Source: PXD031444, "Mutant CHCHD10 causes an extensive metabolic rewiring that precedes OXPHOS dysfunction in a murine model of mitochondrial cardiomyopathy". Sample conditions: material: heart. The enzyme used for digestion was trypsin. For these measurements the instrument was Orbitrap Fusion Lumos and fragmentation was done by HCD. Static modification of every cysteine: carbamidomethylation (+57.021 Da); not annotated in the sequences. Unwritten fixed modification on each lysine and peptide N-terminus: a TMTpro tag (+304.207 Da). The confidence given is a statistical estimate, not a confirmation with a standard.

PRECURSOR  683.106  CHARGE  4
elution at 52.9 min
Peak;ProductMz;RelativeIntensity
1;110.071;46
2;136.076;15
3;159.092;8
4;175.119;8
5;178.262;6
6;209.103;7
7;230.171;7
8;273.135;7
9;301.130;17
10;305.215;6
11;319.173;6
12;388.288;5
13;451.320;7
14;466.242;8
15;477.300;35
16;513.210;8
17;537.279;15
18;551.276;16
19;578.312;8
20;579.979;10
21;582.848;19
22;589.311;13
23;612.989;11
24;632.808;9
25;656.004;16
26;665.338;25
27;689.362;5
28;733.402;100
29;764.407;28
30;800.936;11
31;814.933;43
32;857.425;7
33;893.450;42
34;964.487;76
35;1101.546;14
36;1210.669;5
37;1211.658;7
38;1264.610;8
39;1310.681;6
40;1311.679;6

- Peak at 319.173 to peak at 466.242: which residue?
  Spacing 147.069 -> phenylalanine (F), residue mass 147.068.

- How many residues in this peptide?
  Residue count: 18.

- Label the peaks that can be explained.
  175.119 = y_1 +R, 319.173 = y_3 +GS, 466.242 = y_4 +F, 537.279 = y_5 +A, 665.338 = y_6 +Q, 764.407 = y_7 +V, 893.450 = y_8 +E, 964.487 = y_9 +A, 1101.546 = y_10 +H, 551.276 = y_10++, 1264.610 = y_11 +Y, 632.808 = y_11++, 477.300 = b_3++ +SEK, 582.848 = b_5++ +PN, 733.402 = b_7++ +WD, 814.933 = b_8++ +Y, 589.311 = b_9+++ +H, 612.989 = b_10+++ +A, 656.004 = b_11+++ +E, 209.103 = internal HA, 273.135 = internal NW-CO, 301.130 = internal NW, 513.210 = internal PNWD, 110.071 = immonium H, 136.076 = immonium Y, 159.092 = immonium W, 305.215 = intact tag

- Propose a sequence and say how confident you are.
  SEKPNWDYHAEVQAFGSR [almost certain]

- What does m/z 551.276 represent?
  Ion: y_10++. m/z: 551.276. Corresponds to the last 10 residues (HAEVQAFGSR), charge 2+.

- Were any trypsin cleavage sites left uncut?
  The peptide contains none.

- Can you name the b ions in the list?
  b3, b5, b7, b8, b9, b10 and b11.